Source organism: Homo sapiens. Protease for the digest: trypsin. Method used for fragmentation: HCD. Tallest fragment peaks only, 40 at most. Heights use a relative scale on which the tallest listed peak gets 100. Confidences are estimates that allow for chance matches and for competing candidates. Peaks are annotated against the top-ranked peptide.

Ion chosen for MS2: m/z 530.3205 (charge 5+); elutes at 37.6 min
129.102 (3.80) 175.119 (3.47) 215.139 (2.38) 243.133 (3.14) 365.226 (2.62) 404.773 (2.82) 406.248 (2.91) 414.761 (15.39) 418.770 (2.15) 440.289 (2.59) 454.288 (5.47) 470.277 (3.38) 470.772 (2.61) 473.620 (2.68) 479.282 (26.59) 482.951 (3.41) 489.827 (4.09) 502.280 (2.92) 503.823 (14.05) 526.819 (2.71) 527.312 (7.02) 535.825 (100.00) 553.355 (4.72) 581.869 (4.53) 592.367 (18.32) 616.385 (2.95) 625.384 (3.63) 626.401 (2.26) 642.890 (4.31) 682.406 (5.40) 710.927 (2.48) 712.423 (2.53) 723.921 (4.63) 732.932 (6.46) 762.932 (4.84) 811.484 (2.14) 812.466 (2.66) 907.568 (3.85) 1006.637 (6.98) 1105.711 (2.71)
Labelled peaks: 175.119 is y1 +R | 365.226 is y6^2 | 414.761 is y7^2 +V | 479.282 is y8^2 +E | 535.825 is y9^2 +I | 592.367 is y10^2 +I | 642.890 is y11^2 +T | 712.423 is y20^3 | 626.401 is b5 | 418.770 is b7^2 +PL | 907.568 is b8 +A | 454.288 is b8^2 | 1006.637 is b9 +V | 503.823 is b9^2 | 1105.711 is b10 +V | 553.355 is b10^2 | 581.869 is b11^2 +G | 625.384 is b12^2 +S | 682.406 is b13^2 +N | 732.932 is b14^2 +T | 811.484 is y7-NH3 | 406.248 is y7-NH3^2 | 470.277 is y8-H2O^2 | 470.772 is y8-NH3^2 | 526.819 is y9-H2O^2 | 527.312 is y9-NH3^2 | 762.932 is y14-H2O^2 | 812.466 is y15-H2O^2 | 723.921 is b14-H2O^2 | 215.139 is int TI | 243.133 is int IE
Proposed peptide: IKDRLPLAVVGSNTIIEVNGKRVR
Assignment confidence: 0.99
Alternative assignments: none
From protein: Septin-7 (SEPTIN7, Q16181); Precursor neutral mass: 2646.566 Da